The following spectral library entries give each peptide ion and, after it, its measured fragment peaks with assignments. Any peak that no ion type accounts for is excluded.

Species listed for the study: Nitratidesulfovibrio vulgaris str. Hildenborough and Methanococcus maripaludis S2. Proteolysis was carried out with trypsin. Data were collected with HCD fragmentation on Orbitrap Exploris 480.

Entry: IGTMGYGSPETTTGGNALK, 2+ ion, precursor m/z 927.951
    129.103 5 "y1-H2O"
    147.113 6 "y1"
    171.114 5 "b2"
    254.151 9 "b3-H2O"
    272.161 27 "b3"
    347.140 8 "int(GTMG)"
    442.214 6 "b5-H2O"
    544.785 8 "y11++"
    559.323 13 "y6"
    605.278 11 "b6-H2O"
    660.371 12 "y7"
    749.332 13 "b8-H2O"
    761.420 11 "y8"
    862.469 15 "y9"
    918.953 8 "precursor-H2O++"
    919.454 14 "precursor-H2O++ iso1"
    1088.563 100 "y11"
    1175.596 23 "y12"
    1214.603 6 "y13-H2O"
    1232.617 63 "y13"
    1395.683 15 "y14"
    1452.706 28 "y15"
Confidence: high

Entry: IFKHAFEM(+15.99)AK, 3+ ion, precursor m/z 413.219
    102.055 6 "E immonium"
    110.071 18 "H immonium"
    120.081 25 "F immonium"
    129.103 100 "y1-H2O"
    130.087 10 "y1-NH3"
    147.113 20 "y1"
    209.103 6 "int(HA)"
    218.151 6 "y2"
    233.165 12 "a2"
    276.172 16 "int(FK)"
    393.201 20 "y7-CH4SO++"
    425.201 63 "y7++"
    457.250 6 "y8-CH4SO++"
    489.248 17 "y8++"
    494.230 9 "y4"
    530.783 22 "y9-CH4SO++"
    562.783 38 "y9++"
    641.298 16 "y5"
    648.338 21 "y6-CH4SO"
    712.334 29 "y6"
    785.396 24 "y7-CH4SO"
    849.395 34 "y7"
Confidence: high

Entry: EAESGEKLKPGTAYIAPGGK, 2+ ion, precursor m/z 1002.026
    129.102 6 "y1-H2O"
    261.157 4 "y3"
    340.200 5 "y4-H2O"
    358.210 100 "y4"
    429.248 39 "y5"
    542.333 6 "y6"
    585.213 4 "b6-H2O"
    700.916 4 "y14++"
    705.395 4 "y7"
    793.954 3 "y16++"
    823.430 7 "b16++"
    826.402 10 "b8-H2O"
    837.469 13 "y17++"
    844.407 27 "b8"
    901.990 4 "y18++"
    937.508 5 "y19++"
    954.500 6 "b9-H2O"
    972.501 30 "b9"
    993.026 56 "precursor-H2O++"
    1031.556 54 "y11"
    1159.653 19 "y12"
    1272.742 11 "y13"
    1298.668 4 "b13"
    1400.831 4 "y14"
    1574.814 14 "b15"
    1627.833 4 "b16-H2O"
    1645.855 33 "b16"
Confidence: fairly high

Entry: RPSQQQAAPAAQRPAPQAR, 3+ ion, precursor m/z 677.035
    157.109 9 "y1-H2O"
    175.120 16 "y1"
    363.191 7 "b6++"
    368.193 4 "int(QAAP)"
    398.709 6 "b7++"
    434.226 9 "b8++"
    471.265 4 "y4"
    518.272 3 "b10++"
    573.314 9 "y11-NH3++"
    639.358 28 "y6"
    671.035 39 "precursor-H2O+++"
    671.361 100 "precursor-NH3+++"
    695.867 17 "b13++"
    778.433 4 "y7-NH3"
    779.923 4 "b15++"
    796.407 5 "b7"
    867.449 18 "b8"
    892.472 6 "b17++"
    906.484 7 "y8-NH3"
    927.995 11 "b18++"
    928.490 14 "y18-NH3++"
    936.997 25 "y18++"
    977.541 3 "y9-NH3"
    1145.630 11 "y11-NH3"
Confidence: high

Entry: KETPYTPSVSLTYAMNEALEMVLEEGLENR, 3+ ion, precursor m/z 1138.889
    136.076 16 "Y immonium"
    175.119 12 "y1"
    289.164 23 "y2"
    359.196 12 "b3"
    362.172 17 "int(TPY)"
    418.206 30 "y3"
    531.290 18 "y4"
    588.312 75 "y5"
    702.354 16 "b6-H2O"
    717.354 59 "y6"
    720.357 50 "b6"
    769.891 17 "b14++"
    770.395 18 "b14++ iso1"
    846.397 79 "y7"
    956.959 23 "b17++"
    957.459 37 "b17++ iso1"
    959.482 100 "y8"
    983.966 14 "b18-NH3++"
    992.472 14 "b18++"
    992.980 26 "b18++ iso1"
    1003.517 20 "b9"
    1058.550 52 "y9"
    1113.554 13 "b20++"
    1189.589 45 "y10"
    1304.678 12 "b12"
    1318.640 43 "y11"
    1431.737 24 "y12"
    1467.748 11 "b13"
    1502.747 15 "y13"
Confidence: high